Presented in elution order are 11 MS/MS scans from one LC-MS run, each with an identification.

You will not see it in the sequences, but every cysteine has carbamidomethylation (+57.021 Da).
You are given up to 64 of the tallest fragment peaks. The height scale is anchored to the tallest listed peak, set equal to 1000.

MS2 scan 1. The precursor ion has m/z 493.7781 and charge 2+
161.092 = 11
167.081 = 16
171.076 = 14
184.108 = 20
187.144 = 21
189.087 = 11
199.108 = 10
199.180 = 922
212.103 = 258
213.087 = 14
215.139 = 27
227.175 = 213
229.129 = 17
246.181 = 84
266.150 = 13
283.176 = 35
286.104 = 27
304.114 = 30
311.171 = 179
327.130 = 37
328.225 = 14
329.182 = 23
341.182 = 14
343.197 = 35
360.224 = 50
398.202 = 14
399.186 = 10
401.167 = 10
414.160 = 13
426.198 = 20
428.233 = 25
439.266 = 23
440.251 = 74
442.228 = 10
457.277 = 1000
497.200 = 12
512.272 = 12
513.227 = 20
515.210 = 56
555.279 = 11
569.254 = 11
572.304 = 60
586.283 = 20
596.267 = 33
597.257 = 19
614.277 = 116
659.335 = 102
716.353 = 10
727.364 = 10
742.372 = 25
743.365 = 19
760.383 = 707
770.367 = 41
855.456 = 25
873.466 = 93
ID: IITSDPNVK
Estimated probability: 99%
Elemental formula: C43H75N11O15
Theoretical neutral mass: 985.5444 Da
Protein: Succinate--CoA ligase [ADP-forming] subunit beta (sucC, Q5LXC4)
Assignments: 457.28: y4; 199.18: a2; 760.38: y7; 212.10: internal-PN; 227.18: b2; 311.17: internal-PNV; 659.34: y6; 873.47: y8; 246.18: y2; 440.25: y4-NH3; 572.30: y5; 360.22: y3; 327.13: internal-DPN; 343.20: y3-NH3; 304.11: internal-TSD; 286.10: internal-TSD-H2O; 215.14: internal-IT; 855.46: y8-H2O; 742.37: y7-H2O; 428.23: y8-H2O++; 439.27: y4-H2O; 187.14: internal-IT-CO; 426.20: internal-DPNV; 184.11: internal-PN-CO; 328.23: b3; 171.08: internal-TS-H2O; 213.09: internal-DP; 414.16: internal-SDPN; 512.27: b5-H2O; 161.09: internal-TS-CO; 555.28: y5-NH3; 189.09: internal-TS; 401.17: internal-TSDP

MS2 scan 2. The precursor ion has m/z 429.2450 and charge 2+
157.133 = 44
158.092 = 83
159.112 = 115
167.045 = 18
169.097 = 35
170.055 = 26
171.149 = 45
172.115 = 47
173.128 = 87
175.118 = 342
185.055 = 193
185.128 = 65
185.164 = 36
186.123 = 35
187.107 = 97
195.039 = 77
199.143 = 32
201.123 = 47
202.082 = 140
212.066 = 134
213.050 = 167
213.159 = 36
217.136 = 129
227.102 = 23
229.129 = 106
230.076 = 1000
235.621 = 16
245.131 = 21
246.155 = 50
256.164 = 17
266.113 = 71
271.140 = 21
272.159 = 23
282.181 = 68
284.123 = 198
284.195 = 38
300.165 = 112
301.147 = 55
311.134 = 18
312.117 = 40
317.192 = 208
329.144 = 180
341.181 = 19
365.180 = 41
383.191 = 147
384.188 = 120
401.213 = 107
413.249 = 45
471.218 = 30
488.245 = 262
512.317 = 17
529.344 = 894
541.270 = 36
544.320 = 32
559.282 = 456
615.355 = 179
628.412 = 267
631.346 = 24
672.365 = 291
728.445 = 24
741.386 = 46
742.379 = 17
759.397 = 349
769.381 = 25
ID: DNVVIAAR
Estimated probability: 99%
Elemental formula: C36H64N12O12
Theoretical neutral mass: 856.4767 Da
Protein: DNA-directed RNA polymerase subunit beta' (rpoC, Q5LMQ6)
Assignments: 230.08: b2; 529.34: y5; 175.12: y1; 628.41: y6; 317.19: y3; 329.14: b3; 213.05: b2-NH3; 202.08: a2; 212.07: b2-H2O; 300.17: y3-NH3; 229.13: y2-NH3; 158.09: y1-NH3; 185.13: internal-IA; 301.15: a3; 246.16: y2; 413.25: y4-NH3; 171.15: internal-VV-CO; 157.13: internal-IA-CO; 312.12: b3-NH3; 284.20: internal-VIA; 185.16: internal-VI-CO; 213.16: internal-VI; 199.14: internal-VV; 311.13: b3-H2O; 512.32: y5-NH3; 256.16: internal-IAA
Looks chimeric with: VSLASPER, 2+, precursor 429.74. Ions: 187.11: b2; 401.21: y3; 488.25: y4; 559.28: y5; 672.37: y6; 759.40: y7

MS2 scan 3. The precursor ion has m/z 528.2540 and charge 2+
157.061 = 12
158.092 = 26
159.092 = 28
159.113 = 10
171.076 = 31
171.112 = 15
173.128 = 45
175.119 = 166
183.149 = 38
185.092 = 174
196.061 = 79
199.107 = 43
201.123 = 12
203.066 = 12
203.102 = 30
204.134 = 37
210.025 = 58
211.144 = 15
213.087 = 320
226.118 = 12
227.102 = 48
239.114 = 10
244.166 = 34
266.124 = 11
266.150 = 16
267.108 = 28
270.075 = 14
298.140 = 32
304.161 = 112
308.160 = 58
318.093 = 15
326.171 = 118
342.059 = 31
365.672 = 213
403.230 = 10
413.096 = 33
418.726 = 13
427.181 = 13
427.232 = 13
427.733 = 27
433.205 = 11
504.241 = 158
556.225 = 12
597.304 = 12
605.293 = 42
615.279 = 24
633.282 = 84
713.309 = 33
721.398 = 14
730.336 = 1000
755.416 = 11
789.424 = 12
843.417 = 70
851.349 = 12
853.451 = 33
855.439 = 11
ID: DPLPEAEER
Estimated probability: 99%
Elemental formula: C44H70N12O18
Theoretical neutral mass: 1054.4931 Da
Protein: Ferredoxin (SPO1419, Q5LTJ5)
Assignments: 730.34: y6; 213.09: b2; 365.67: y6++; 185.09: a2; 175.12: y1; 504.24: y4; 326.17: b3; 304.16: y2; 633.28: y5; 843.42: y7; 308.16: b3-H2O; 227.10: internal-PE; 199.11: internal-PE-CO; 605.29: b6-H2O; 183.15: internal-PL-CO; 713.31: y6-NH3; 298.14: internal-PEA; 158.09: y1-NH3; 615.28: y5-H2O; 211.14: internal-PL; 427.18: internal-PEAE; 556.23: internal-PEAEE; 433.21: y3

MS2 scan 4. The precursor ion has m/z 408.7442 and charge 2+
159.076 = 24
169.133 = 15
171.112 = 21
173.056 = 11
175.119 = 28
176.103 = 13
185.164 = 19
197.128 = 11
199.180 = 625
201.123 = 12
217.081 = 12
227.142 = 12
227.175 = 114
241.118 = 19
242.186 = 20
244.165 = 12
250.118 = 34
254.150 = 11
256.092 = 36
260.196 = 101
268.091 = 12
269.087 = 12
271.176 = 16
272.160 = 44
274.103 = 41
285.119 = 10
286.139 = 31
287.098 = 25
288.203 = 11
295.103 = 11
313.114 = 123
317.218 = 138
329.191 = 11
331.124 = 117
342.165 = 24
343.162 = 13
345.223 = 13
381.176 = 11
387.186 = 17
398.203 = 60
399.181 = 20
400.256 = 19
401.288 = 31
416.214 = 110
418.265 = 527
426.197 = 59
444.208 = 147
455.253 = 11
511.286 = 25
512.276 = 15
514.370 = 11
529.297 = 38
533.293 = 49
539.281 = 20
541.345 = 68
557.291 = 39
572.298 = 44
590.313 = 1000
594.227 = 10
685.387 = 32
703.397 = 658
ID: ILGDTGLK
Estimated probability: 99%
Elemental formula: C36H65N9O12
Theoretical neutral mass: 815.4753 Da
Protein: Fumarate hydratase class I (SPO1498, Q5LTB6)
Assignments: 590.31: y6; 703.40: y7; 199.18: a2; 418.27: y4; 317.22: y3; 331.12: internal-GDTG; 227.18: b2; 260.20: y2; 533.29: y5; 572.30: y6-H2O; 272.16: internal-TGL; 274.10: internal-GDT; 557.29: b6; 529.30: a6; 256.09: internal-GDT-H2O; 685.39: y7-H2O; 286.14: internal-LGD; 159.08: internal-TG; 171.11: internal-LG; 539.28: b6-H2O; 242.19: y2-H2O; 400.26: y4-H2O; 387.19: internal-LGDT; 201.12: y4-NH3++; 217.08: internal-DT; 254.15: internal-TGL-H2O; 173.06: internal-GD

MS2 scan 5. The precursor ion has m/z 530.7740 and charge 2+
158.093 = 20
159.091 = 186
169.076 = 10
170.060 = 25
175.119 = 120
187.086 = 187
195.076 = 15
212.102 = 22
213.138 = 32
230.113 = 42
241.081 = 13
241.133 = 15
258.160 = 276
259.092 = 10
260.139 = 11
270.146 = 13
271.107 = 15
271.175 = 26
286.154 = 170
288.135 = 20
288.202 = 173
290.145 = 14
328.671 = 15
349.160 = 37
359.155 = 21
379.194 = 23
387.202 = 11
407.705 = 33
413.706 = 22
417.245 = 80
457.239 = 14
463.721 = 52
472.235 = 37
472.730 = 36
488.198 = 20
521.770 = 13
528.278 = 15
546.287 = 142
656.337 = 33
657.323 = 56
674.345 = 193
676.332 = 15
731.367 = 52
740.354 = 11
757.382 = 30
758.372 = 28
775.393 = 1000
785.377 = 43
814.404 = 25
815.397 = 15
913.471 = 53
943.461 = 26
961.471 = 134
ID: VWTQEELR
Estimated probability: 99%
Elemental formula: C47H73N13O15
Theoretical neutral mass: 1059.5349 Da
Protein: cysteine-S-conjugate beta-lyase (SPO3220, Q5LNI4)
Assignments: 775.39: y6; 258.16: a2; 674.35: y5; 159.09: immonium W; 288.20: y2; 286.15: b2; 546.29: y4; 961.47: y7; 175.12: y1; 417.25: y3; 657.32: y5-NH3; 230.11: internal-TQ; 472.24: y7-H2O++; 472.73: y7-NH3++; 656.34: y5-H2O; 757.38: y6-H2O; 758.37: y6-NH3; 943.46: y7-H2O; 271.18: y2-NH3; 379.19: y6-H2O++; 212.10: internal-TQ-H2O; 359.16: internal-TQE; 158.09: y1-NH3; 288.14: internal-WT; 488.20: internal-TQEE; 328.67: y5-H2O++; 528.28: y4-H2O; 521.77: precursor-H2O++; 241.08: internal-EE-H2O; 260.14: internal-WT-CO; 387.20: b3; 259.09: internal-EE

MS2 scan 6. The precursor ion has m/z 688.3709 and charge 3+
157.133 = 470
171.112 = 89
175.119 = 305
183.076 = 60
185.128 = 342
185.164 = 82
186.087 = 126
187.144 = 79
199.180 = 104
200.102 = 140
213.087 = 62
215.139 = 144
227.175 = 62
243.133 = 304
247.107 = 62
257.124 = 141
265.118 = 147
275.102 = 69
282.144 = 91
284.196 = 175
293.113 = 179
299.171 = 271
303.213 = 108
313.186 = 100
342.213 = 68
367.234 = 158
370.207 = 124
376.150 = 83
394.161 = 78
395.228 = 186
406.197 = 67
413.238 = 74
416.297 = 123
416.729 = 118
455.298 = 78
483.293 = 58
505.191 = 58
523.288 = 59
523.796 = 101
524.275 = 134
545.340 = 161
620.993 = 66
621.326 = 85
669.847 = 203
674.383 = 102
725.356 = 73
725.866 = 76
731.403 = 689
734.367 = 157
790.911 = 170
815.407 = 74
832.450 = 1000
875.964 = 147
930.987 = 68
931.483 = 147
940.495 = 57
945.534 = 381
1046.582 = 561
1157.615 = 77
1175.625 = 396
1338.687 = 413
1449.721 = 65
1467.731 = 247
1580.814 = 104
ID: LAQGLLEYETLTGEEIKR
Estimated probability: 99%
Elemental formula: C91H151N23O31
Theoretical neutral mass: 2062.0946 Da
Protein: ATP-dependent zinc metalloprotease FtsH (ftsH, Q5LNU8)
Assignments: 832.45: y7; 731.40: y6; 1046.58: y9; 157.13: a2; 1338.69: y11; 1175.63: y10; 945.53: y8; 185.13: b2; 175.12: y1; 243.13: internal-LE; 299.17: internal-QGL; 1467.73: y12; 669.85: y11++; 293.11: internal-EY; 284.20: internal-GLL; 790.91: y13++; 545.34: y4; 734.37: y12++; 875.96: y15++; 265.12: internal-EY-CO; 931.48: y16-NH3++; 215.14: internal-TL; 257.12: internal-AQG; 200.10: internal-AQ; 186.09: internal-QG; 370.21: b4; 416.30: y3; 416.73: y7++; 303.21: y2; 199.18: internal-LL-CO; 1580.81: y13; 674.38: y5; 523.80: y9++; 313.19: b3; 171.11: internal-GL; 376.15: internal-YET-H2O; 187.14: internal-TL-CO; 394.16: internal-YET; 455.30: a5; 1157.62: y10-H2O; 413.24: internal-GLLE; 275.10: internal-EY-H2O; 342.21: a4; 930.99: y16-H2O++; 406.20: internal-LEY; 1449.72: y12-H2O; 227.18: internal-LL; 483.29: b5

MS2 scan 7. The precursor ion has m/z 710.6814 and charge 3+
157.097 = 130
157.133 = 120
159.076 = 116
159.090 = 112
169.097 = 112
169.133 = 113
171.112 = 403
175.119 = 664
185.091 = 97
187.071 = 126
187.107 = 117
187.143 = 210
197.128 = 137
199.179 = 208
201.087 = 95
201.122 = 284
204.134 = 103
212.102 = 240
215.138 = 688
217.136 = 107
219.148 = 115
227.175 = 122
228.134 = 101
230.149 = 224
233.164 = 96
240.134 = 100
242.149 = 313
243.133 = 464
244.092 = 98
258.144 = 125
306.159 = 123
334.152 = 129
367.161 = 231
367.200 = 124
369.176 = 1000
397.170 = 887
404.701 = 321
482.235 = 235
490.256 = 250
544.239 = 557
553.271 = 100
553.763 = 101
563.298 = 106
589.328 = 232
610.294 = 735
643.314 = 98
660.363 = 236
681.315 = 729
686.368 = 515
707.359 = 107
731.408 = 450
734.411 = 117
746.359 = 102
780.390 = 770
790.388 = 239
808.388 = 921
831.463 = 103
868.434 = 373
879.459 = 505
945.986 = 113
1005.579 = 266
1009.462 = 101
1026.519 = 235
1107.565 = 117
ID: TKWFIFNSPSNPTGAGYSR
Estimated probability: 99%
Elemental formula: C98H140N26O28
Theoretical neutral mass: 2129.0330 Da
Protein: Aminotransferase (aspC-2, Q5LTZ6)
Assignments: 808.39: y8; 780.39: b14-H2O++; 610.29: y6; 175.12: y1; 404.70: y8++; 790.39: y8-H2O; 482.24: y4; 230.15: b2; 159.09: immonium W; 563.30: b4; 1009.46: y10; 553.76: y11++; 553.27: y5

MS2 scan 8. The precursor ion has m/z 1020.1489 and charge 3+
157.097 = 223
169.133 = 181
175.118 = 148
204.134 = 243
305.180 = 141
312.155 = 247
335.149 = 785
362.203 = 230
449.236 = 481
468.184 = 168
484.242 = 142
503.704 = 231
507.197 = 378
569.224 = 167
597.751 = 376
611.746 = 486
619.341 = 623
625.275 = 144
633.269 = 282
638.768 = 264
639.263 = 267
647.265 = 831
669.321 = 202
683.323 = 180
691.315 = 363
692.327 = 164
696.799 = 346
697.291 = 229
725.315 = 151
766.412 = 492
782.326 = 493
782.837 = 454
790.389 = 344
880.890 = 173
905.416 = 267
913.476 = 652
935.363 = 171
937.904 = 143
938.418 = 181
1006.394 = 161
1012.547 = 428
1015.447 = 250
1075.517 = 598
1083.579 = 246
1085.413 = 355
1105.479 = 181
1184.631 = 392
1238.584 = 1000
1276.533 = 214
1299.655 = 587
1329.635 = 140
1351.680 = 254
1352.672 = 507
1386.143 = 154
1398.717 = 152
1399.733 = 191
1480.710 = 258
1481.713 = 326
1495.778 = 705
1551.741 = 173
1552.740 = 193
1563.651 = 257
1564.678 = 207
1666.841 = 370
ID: GVMPMHCSANHAVGNPVDTAVFFGLSGTGK
Estimated probability: 99%
Elemental formula: C132H204N38O40S3
Theoretical neutral mass: 3057.4259 Da
Protein: Phosphoenolpyruvate carboxykinase (ATP) (pckA, Q5LVJ2)
Assignments: 647.27: b12++; 1495.78: y15; 913.48: y9; 619.34: y7; 1299.66: y13; 782.33: b15++; 766.41: y8; 611.75: b11++; 449.24: y5; 1012.55: y10; 1184.63: y12; 1666.84: y17; 1085.41: b10; 696.80: b13++; 1563.65: b15; 1015.45: b20-NH3++; 312.16: internal-PVD; 1083.58: y11; 204.13: y2; 362.20: y4; 157.10: b2; 1386.14: y27++; 1398.72: y14; 725.32: b14++; 937.90: b18++; 484.24: internal-PVDTA; 305.18: y3

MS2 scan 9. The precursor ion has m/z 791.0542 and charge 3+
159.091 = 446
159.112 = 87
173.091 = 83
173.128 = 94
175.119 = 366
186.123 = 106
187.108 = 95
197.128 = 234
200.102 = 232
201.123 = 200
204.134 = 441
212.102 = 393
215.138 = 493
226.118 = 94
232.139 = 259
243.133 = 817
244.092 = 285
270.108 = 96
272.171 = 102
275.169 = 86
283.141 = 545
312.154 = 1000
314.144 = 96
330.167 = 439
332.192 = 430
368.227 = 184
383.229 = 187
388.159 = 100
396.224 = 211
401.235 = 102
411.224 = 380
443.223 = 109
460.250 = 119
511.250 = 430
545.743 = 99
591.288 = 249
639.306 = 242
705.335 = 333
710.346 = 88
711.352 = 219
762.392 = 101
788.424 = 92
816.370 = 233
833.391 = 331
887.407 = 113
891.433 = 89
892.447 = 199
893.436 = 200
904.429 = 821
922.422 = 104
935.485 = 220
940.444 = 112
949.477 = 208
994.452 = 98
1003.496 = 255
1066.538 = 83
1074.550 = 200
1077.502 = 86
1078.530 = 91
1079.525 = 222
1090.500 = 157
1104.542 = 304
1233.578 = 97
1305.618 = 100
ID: LESVPNAIDQAETVAQNMQGAGK
Estimated probability: 99%
Elemental formula: C98H163N29O37S
Theoretical neutral mass: 2370.1485 Da
Protein: Pyridine nucleotide-disulfide oxidoreductase family protein (SPO3737, Q5LM27)
Assignments: 312.15: b3-H2O; 904.43: y9; 243.13: b2; 283.14: internal-PNA; 215.14: a2; 204.13: y2; 330.17: b3; 332.19: y4; 511.25: internal-PNAID; 212.10: internal-PN; 411.22: b4-H2O; 705.34: y7; 833.39: y8; 1104.54: y11; 244.09: internal-DQ; 1003.50: y10; 591.29: y6; 639.31: internal-PNAIDQ; 197.13: internal-VP; 816.37: y8-NH3; 200.10: internal-QA; 396.22: internal-PNAI; 201.12: internal-TV; 460.25: y5; 887.41: y9-NH3; 443.22: y5-NH3; 186.12: y2-H2O; 1233.58: y12; 314.14: internal-AQN; 187.11: y2-NH3; 173.13: internal-TV-CO; 710.35: y21+++; 275.17: y3

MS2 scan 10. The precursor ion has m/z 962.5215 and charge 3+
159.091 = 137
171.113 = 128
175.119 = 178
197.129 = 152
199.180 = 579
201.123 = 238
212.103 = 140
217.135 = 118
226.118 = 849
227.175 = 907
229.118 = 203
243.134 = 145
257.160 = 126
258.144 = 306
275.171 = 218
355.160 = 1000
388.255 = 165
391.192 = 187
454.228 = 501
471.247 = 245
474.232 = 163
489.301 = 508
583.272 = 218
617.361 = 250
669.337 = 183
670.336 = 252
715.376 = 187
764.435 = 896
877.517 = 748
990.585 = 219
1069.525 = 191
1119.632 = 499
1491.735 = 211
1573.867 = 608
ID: LLIMDEPTSVLTPQEVEILFQTLQK
Estimated probability: 90%
Elemental formula: C131H217N29O41S
Theoretical neutral mass: 2884.5507 Da
Protein: Sugar ABC transporter, ATP-binding protein (SPO0651, Q5LVP9)
Assignments: 355.16: internal-PQE; 227.18: b2; 764.44: y6; 226.12: internal-PQ; 877.52: y7; 199.18: a2; 489.30: y4; 454.23: internal-PQEV; 1119.63: y9; 258.14: y2-NH3; 617.36: y5; 471.25: internal-EVEI; 201.12: internal-EV-CO; 990.59: y8; 275.17: y2; 583.27: internal-PQEVE; 229.12: internal-EV; 715.38: b6; 388.26: y3; 243.13: internal-EI; 257.16: y2-H2O

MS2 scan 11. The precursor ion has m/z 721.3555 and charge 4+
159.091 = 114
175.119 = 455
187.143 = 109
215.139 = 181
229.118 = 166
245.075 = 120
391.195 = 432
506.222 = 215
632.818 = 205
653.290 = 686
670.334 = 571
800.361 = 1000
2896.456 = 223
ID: VMRPGEPPTVEAASALFDTLFFDSER
Estimated probability: 90%
Elemental formula: C129H196N32O41S
Theoretical neutral mass: 2881.3956 Da
Protein: DNA-directed RNA polymerase subunit beta (rpoB, Q5LMQ5)
Assignments: 800.36: y6; 653.29: y5; 670.33: b6; 175.12: y1; 391.20: y3; 506.22: y4; 632.82: b12++; 215.14: internal-TL; 229.12: internal-VE; 187.14: internal-TL-CO

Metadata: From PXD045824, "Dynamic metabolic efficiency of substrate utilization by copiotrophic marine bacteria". Species listed for the study: Alteromonas macleodii and Ruegeria pomeroyi DSS-3. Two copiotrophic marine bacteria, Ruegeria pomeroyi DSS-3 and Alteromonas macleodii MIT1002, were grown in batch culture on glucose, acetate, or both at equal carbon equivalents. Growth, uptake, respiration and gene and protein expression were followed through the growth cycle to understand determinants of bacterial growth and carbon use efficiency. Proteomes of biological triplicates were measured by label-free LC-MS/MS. Protein extracts, tryptic digest; trap and C18 Reprosil-Gold nanoLC column, 190 min formic acid/acetonitrile gradient; Orbitrap Fusion, orbitrap MS1 at 240000 resolution, data-dependent ion-trap MS/MS, label-free. Sample conditions: strain: DSS-3; material: cells; medium: acetate. Cleaved with trypsin. Which instrument? Orbitrap Fusion.